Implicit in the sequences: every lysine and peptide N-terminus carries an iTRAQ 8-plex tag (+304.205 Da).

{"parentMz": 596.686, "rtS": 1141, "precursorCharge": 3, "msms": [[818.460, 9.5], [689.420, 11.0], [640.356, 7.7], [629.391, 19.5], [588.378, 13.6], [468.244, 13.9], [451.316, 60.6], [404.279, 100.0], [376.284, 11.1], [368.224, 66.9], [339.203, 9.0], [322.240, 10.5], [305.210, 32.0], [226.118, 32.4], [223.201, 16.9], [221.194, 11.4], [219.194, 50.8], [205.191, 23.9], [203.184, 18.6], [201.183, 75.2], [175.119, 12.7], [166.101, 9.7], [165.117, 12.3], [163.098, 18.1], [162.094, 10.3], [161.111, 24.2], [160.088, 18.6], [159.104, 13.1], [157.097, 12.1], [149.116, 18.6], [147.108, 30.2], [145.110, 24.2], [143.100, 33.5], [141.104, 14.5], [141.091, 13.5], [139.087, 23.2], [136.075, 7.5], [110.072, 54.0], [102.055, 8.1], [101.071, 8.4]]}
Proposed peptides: {"VPQIEVETHK": "99%"}
Backbone bonds with an ion: 6 of 9 | Source protein: Cytoplasmic dynein 1 heavy chain 1 (A0A3Q1GM75) | Protein's organism: Acanthochromis polyacanthus | Precursor neutral mass: 1787.036 Da | Residues whose order the peaks leave open: P2-Q3, I4-V6
Assignments:
404.279  b_1
451.316  y_1
110.072  imm H
305.210  whole tag
629.391  b_3
468.244  internal PQIE
588.378  y_2
376.284  a_1
689.420  y_3
818.460  y_4
339.203  internal PQI
101.071  imm Q
102.055  imm E

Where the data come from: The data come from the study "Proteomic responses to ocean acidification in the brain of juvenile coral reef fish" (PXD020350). Sampled organism(s): Acanthochromis polyacanthus. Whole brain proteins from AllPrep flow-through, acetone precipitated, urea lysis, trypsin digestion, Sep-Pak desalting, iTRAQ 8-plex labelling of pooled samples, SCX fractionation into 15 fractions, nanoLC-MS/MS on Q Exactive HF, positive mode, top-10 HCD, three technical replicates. Experimental condition: material: whole brain; time: juvenile, 5 weeks old; extract: protein, tryptic peptides, SCX fractionated; mixed channels: control and elevated CO2 (short-term, long-term, inter-generational) for sensitive and tolerant parental phenotypes. Peptides were produced with trypsin as the protease. The instrument used was Q Exactive HF.